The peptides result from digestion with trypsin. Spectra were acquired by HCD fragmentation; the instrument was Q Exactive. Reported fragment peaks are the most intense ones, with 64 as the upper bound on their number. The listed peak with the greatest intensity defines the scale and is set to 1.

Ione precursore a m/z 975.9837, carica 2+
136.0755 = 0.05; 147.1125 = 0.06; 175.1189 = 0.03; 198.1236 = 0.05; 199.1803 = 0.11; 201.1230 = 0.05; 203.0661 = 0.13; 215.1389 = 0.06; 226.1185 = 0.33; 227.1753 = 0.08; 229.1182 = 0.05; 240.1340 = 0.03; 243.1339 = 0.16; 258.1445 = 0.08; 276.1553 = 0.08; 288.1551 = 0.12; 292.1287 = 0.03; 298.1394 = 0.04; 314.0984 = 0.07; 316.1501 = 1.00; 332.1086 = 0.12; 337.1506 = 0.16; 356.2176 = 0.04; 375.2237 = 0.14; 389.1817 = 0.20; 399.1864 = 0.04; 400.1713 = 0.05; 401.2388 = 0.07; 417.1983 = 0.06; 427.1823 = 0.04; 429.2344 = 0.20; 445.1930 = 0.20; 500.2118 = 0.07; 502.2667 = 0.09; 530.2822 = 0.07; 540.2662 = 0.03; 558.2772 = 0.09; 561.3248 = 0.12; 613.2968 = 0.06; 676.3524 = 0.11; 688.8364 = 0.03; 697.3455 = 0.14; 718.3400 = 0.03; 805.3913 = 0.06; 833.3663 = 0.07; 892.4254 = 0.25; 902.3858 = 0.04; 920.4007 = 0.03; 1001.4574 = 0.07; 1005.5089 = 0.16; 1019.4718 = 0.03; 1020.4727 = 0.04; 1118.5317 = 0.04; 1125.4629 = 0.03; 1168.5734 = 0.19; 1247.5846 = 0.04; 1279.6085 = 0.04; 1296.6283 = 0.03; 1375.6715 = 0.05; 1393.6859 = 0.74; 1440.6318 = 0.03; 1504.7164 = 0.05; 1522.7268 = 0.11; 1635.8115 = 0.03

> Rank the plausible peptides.
SDIIEPQYLSEDSVVEK
P(correct): 0.99

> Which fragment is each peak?
m/z 136.0755: immonium Y
m/z 147.1125: y1
m/z 198.1236: internal PQ-CO
m/z 199.1803: internal II-CO
m/z 201.1230: internal LS
m/z 203.0661: b2
m/z 215.1389: internal IE-CO
m/z 226.1185: internal PQ
m/z 227.1753: internal II
m/z 229.1182: internal DI
m/z 243.1339: internal IE
m/z 258.1445: y2-H2O
m/z 276.1553: y2
m/z 288.1551: a3
m/z 292.1287: internal QY
m/z 298.1394: b3-H2O
m/z 314.0984: internal SED-H2O
m/z 316.1501: b3
m/z 332.1086: internal SED
m/z 356.2176: internal IIE
m/z 375.2237: y3
m/z 389.1817: internal PQY
m/z 401.2388: a4
m/z 429.2344: b4
m/z 445.1930: internal LSED
m/z 502.2667: internal PQYL
m/z 530.2822: a5
m/z 540.2662: b5-H2O
m/z 558.2772: b5
m/z 561.3248: y5
m/z 676.3524: y6
m/z 688.8364: y12-NH3^2
m/z 697.3455: y12^2
m/z 718.3400: internal PQYLSE
m/z 805.3913: y7
m/z 892.4254: y8
m/z 1005.5089: y9
m/z 1168.5734: y10
m/z 1279.6085: y11-NH3
m/z 1296.6283: y11
m/z 1375.6715: y12-H2O
m/z 1393.6859: y12
m/z 1504.7164: y13-H2O
m/z 1522.7268: y13
m/z 1635.8115: y14

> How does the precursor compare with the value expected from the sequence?
Calc. m/z 975.9808, error +3.0 ppm.

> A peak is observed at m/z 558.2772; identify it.
Identity of m/z 558.2772: b5 - the first 5 residues (SDIIE), charge 1+.